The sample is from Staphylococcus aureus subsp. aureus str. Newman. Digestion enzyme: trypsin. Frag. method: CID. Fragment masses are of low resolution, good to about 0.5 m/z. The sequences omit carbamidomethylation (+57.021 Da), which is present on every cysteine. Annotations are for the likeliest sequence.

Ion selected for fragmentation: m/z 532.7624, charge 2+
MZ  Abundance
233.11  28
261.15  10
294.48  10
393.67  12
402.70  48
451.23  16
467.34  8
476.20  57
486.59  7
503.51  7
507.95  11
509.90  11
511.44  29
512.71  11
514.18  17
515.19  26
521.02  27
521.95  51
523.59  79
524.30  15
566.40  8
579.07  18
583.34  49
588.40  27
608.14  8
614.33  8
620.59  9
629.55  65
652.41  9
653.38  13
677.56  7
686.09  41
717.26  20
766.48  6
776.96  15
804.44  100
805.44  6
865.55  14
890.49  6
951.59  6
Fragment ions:
233.11	a2+
261.15	b2+
402.70	y6++
451.23	y3+
476.20	y7++
523.59	prec-H2O++
588.40	y4+
614.33	b5+
717.26	y5+
804.44	y6+
805.44	y6+ isotope
890.49	b7+
951.59	y7+
Call: LFSEHFER
Chance of being right: 99%
Not ruled out: -
Modifications: none | Molecular formula: C49H69N13O14 | Theoretical neutral mass: 1063.5087 Da | Bond coverage: 6 of 7 | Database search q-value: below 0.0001 | Order not fixed by the main ion series: F6-E7